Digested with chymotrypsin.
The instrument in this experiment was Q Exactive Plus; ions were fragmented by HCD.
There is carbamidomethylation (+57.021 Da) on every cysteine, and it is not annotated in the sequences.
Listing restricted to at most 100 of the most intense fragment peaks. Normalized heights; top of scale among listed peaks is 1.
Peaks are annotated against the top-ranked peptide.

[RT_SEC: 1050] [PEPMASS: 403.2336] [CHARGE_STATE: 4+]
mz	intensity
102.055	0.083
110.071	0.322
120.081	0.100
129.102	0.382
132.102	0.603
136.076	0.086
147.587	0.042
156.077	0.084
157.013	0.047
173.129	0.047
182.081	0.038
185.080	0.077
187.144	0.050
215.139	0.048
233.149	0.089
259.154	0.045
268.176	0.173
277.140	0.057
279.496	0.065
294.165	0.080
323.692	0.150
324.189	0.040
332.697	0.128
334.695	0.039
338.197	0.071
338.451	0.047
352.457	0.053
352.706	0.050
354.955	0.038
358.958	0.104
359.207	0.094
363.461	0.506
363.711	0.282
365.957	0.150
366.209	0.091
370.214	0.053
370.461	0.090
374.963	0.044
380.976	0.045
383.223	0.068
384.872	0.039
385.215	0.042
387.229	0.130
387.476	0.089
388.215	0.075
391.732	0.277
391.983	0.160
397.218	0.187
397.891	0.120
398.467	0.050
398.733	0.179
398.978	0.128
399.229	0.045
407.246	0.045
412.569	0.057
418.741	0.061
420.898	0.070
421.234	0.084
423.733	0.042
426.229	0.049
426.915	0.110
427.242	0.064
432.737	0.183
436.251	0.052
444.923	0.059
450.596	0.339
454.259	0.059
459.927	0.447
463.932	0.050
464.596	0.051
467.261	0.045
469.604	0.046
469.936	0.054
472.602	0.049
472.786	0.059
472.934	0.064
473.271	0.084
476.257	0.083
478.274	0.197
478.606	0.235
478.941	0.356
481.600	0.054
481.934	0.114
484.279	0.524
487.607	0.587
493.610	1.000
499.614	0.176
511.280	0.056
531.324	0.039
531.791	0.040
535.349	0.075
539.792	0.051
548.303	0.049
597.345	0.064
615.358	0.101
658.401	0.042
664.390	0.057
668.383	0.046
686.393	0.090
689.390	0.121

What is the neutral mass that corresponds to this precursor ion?
It comes to 1608.905 Da, via (m/z − 1.00728) × 4.

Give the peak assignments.
ion	m/z
imm(E)	102.055
imm(H)	110.071
y1	132.102
b2++	147.587
y2-H2O	215.139
y2	233.149
b4++	268.176
b2-NH3	277.140
b2	294.165
b5-H2O++	323.692
b5-NH3++	324.189
b5++	332.697
b6-H2O++	388.215
b6++	397.218
parent-H2O++++	398.733
parent-NH3++++	398.978
parent-NH3++++ isotope	399.229
b3	407.246
b10+++	412.569
b7-H2O++	423.733
b7++	432.737
b11+++	436.251
b12+++	459.927
b8++	476.257
b13+++	493.610
y5	531.324
b9-NH3++	531.791
b4	535.349
b5	664.390
b12++	689.390

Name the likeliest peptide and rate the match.
HRLKEEASKRAATL
ID confidence: 99%